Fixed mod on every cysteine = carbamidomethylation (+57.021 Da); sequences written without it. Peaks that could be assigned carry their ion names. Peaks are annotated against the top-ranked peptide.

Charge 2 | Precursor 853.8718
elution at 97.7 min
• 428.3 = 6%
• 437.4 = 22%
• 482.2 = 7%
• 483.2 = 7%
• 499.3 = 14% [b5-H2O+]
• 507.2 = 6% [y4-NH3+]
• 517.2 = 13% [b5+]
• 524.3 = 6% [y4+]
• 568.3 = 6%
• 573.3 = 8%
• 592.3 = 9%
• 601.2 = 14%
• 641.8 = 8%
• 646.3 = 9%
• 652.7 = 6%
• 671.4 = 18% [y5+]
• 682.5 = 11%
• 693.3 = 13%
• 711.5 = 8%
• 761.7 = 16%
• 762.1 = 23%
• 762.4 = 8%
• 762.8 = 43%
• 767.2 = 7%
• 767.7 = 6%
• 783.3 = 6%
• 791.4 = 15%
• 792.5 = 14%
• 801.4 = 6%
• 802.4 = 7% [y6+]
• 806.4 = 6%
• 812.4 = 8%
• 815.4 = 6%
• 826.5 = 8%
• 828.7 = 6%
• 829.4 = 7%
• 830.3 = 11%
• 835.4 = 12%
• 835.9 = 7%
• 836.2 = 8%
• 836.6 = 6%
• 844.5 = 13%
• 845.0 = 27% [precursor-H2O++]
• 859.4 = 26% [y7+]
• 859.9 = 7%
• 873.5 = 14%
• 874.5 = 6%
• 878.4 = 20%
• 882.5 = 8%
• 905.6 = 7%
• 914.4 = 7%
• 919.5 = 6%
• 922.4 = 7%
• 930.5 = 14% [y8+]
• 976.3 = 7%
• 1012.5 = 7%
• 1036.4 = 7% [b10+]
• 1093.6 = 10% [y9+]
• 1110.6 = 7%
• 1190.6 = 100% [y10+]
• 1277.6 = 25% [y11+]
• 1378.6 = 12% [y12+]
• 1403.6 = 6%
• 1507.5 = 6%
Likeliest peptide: AQETSPYAGMFDFSR, firm
Modifications: none
Calculated monoisotopic mass: 1705.7406 Da
Cleavages seen: 9 of 14
Protein match: Uncharacterized protein (AB1Y20_000435, A0AB34K6E7)
Taxon: Prymnesium parvum
Observed mass: 1705.729 Da
Order taken from the database: A1-E3, D12-R15

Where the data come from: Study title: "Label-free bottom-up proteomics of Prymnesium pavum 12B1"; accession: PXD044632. The analysed material came from Prymnesium parvum. Recorded for this sample: strain: 12B1; material: lyophilized cell pellet; extract: tryptic peptides (urea/SDS lysate). The peptides come from proteins digested with trypsin. MS instrument: Orbitrap Fusion | fragmentation: CID. The fragment scans are low resolution (about ±0.5 m/z).